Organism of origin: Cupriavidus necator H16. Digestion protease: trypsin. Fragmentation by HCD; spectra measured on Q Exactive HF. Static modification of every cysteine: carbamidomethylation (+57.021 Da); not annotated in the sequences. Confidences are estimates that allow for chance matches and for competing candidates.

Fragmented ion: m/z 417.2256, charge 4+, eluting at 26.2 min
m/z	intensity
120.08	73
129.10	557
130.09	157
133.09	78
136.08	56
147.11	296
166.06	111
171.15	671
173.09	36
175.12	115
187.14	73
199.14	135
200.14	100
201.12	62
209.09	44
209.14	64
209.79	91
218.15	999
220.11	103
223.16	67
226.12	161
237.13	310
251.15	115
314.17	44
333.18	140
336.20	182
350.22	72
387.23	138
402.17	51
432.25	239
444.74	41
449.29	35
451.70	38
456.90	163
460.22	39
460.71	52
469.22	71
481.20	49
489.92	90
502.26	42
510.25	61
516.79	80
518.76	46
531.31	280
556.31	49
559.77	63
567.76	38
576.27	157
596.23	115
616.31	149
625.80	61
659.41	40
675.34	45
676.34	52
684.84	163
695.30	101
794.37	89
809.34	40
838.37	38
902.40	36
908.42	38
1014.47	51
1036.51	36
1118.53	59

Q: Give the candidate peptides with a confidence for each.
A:
1) VVVHLDDDNKVVDAK: 0.99

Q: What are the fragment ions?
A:
m/z 147.11: y1 +K
m/z 218.15: y2 +A
m/z 333.18: y3 +D
m/z 432.25: y4 +V
m/z 531.31: y5 +V
m/z 659.41: y6 +K
m/z 387.23: y7++ +N
m/z 444.74: y8++ +D
m/z 502.26: y9++ +D
m/z 1118.53: y10 +D
m/z 559.77: y10++
m/z 616.31: y11++ +L
m/z 684.84: y12++ +H
m/z 456.90: y12+++
m/z 489.92: y13+++ +V
m/z 199.14: b2 +VV
m/z 129.10: y1-H2O
m/z 130.09: y1-NH3
m/z 200.14: y2-H2O
m/z 201.12: y2-NH3
m/z 171.15: a2
m/z 209.14: int VH-CO
m/z 223.16: int HL-CO
m/z 237.13: int VH
m/z 251.15: int HL
m/z 314.17: int VVD
m/z 336.20: int VVH
m/z 350.22: int VHL
m/z 449.29: int VVHL
m/z 481.20: int HLDD